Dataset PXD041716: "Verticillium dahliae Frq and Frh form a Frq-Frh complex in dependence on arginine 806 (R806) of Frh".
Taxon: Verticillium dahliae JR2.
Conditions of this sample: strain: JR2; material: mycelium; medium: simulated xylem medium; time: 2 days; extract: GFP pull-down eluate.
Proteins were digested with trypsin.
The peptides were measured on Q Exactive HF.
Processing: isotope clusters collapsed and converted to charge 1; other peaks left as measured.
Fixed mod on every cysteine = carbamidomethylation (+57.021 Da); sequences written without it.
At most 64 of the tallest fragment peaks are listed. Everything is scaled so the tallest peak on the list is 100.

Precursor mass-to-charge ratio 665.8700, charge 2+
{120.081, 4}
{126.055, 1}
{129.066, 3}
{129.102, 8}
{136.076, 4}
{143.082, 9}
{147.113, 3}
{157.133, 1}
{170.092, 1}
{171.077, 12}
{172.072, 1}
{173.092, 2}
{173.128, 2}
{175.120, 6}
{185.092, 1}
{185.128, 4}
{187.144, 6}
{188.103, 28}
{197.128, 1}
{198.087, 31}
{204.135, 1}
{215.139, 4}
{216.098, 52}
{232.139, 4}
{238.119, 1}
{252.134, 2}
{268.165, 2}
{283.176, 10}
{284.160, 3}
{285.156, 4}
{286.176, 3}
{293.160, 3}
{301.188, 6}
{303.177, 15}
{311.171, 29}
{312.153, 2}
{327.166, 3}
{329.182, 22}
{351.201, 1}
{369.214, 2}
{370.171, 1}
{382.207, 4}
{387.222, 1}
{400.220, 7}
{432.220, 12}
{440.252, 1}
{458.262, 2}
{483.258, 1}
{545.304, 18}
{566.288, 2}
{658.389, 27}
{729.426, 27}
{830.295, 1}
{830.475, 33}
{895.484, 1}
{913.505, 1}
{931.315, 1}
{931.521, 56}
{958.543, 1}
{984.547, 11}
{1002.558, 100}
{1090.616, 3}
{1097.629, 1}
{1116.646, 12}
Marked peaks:
* 129.066 = internal AG
* 157.133 = internal IA-CO
* 173.092 = internal AT
* 175.120 = y1
* 185.128 = internal IA
* 187.144 = internal TI-CO
* 188.103 = a2
* 197.128 = internal TI-H2O
* 198.087 = b2-H2O
* 215.139 = internal TI
* 216.098 = b2
* 232.139 = y2
* 268.165 = internal TIA-H2O
* 286.176 = internal TIA
* 301.188 = a3
* 303.177 = y3
* 311.171 = b3-H2O
* 312.153 = b3-NH3
* 329.182 = b3
* 382.207 = b4-H2O
* 387.222 = internal TIAT
* 400.220 = b4
* 432.220 = y4
* 483.258 = b5-H2O
* 545.304 = y5
* 658.389 = y6
* 729.426 = y7
* 830.475 = y8
* 913.505 = y9-H2O
* 931.521 = y9
* 984.547 = y10-H2O
* 1002.558 = y10
* 1097.629 = y11-H2O
Peptide call: NTIATTAILEAGR - 0.99
Mods: none; Elemental formula: C56H99N17O20; Protein's organism: Verticillium dahliae; Stretches of unproven order: N1-T2